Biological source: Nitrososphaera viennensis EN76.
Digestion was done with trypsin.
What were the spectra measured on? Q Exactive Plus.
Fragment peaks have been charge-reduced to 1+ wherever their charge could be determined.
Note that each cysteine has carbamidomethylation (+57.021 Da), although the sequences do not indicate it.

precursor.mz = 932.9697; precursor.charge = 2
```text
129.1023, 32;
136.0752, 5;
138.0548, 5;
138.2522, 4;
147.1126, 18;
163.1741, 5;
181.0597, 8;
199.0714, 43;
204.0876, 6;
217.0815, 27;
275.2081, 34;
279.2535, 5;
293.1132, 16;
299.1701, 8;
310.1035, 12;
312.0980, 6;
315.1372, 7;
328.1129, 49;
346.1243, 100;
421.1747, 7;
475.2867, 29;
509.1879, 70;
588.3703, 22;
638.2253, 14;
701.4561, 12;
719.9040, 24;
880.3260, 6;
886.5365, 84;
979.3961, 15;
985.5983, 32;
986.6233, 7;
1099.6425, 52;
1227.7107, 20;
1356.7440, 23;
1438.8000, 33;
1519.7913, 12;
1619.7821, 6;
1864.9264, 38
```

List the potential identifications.
[+42.0106]-SSEYEQNVGQLLAEKK (confidence 99%)

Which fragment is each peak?
mz,ion
147.11,y1
275.21,y2
475.29,y4
588.37,y5
701.46,y6
886.54,y8
985.60,y9
1099.64,y10
1227.71,y11
1356.74,y12
1519.79,y13
217.08,b2
346.12,b3
509.19,b4
638.23,b5
880.33,b7
979.40,b8
129.10,y1-H2O
199.07,b2-H2O
328.11,b3-H2O
1864.93,precursor
293.11,internal-EY
299.17,internal-GQL
136.08,imm. Y

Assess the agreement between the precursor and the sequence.
The theoretical value, m/z 932.9680, yields a relative error of +1.8 ppm.

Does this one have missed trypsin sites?
Yes, 1: after K15.